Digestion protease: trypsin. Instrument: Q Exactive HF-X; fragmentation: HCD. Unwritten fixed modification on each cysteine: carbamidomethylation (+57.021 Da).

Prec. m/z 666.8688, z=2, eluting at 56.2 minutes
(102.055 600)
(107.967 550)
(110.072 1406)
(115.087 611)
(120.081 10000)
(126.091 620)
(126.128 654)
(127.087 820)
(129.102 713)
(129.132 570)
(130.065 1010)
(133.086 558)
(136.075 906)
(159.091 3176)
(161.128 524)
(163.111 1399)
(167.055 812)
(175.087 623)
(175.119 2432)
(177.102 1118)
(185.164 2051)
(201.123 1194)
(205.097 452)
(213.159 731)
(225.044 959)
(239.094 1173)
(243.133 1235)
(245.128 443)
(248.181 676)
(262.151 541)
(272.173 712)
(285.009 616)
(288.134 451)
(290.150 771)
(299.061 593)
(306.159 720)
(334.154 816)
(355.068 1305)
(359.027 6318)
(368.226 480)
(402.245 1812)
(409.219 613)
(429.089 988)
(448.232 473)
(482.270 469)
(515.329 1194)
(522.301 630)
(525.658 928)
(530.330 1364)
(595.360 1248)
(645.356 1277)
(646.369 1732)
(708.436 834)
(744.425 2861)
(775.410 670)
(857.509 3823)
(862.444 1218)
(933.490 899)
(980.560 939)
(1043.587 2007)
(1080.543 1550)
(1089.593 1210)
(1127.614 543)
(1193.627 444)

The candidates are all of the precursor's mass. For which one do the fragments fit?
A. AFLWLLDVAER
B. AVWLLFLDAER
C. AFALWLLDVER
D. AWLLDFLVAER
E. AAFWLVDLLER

E: AAFWLVDLLER.

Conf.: 99%
Labelled peaks:
* 175.119 = y1+
* 530.330 = y4+
* 645.356 = y5+
* 744.425 = y6+
* 857.509 = y7+
* 1043.587 = y8+
* 522.301 = y8++
* 290.150 = b3+
* 115.087 = a2+
* 102.055 = immonium E
* 120.081 = immonium F
* 159.091 = immonium W